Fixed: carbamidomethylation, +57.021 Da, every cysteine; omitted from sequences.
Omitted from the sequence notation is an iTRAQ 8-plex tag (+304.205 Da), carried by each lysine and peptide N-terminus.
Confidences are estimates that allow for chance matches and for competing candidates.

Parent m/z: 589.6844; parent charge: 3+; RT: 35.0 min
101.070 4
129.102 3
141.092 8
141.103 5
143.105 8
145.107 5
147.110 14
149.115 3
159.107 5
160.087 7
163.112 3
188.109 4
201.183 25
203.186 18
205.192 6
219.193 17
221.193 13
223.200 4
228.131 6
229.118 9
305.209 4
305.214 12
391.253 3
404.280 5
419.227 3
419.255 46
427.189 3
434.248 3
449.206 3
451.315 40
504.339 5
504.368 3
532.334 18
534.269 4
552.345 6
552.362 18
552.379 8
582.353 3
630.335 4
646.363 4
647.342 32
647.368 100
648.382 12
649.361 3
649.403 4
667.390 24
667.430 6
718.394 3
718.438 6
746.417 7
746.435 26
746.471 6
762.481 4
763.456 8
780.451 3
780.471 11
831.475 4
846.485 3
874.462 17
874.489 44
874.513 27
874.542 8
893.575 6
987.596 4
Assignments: 451.315 [y1], 552.362 [y2], 667.390 [y3], 780.471 [y4], 893.575 [y5], 419.255 [b1], 532.334 [b2], 647.368 [b3], 746.435 [b4], 874.489 [b5], 987.596 [b6], 762.481 [y4-H2O], 763.456 [y4-NH3], 552.345 [y7-NH3 2+], 630.335 [b3-NH3], 391.253 [a1], 504.339 [a2], 718.438 [a4], 228.131 [int VQ], 229.118 [int LD], 101.070 [Imm-Q], 305.214 [cleaved tag]
Candidate: NLDVQLLDTK (confidence 0.99)
Error: -4.8 ppm
Intensity explained: 55%
Backbone bonds with an ion: 9 of 9
From protein: Nucleoprotein TPR (Tpr, F6ZDS4)
Measured neutral mass: 1766.031 Da
Order not shown by the fragments: none

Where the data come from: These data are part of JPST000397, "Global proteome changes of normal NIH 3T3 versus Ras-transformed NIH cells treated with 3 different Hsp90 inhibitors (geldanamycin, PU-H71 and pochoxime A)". Taxon: Mus musculus. Recorded for this sample: material: cultured fibroblast cells; time: 24 h treatment; medium: DMEM with 10% fetal bovine serum; mixed in run: normal NIH-3T3 and Ras-transformed NIH-3T3 cells treated with vehicle (DMSO), geldanamycin, PU-H71 or pochoxime A. Digestion protease: trypsin. The mass spectrometer used for acquisition was TripleTOF 5600.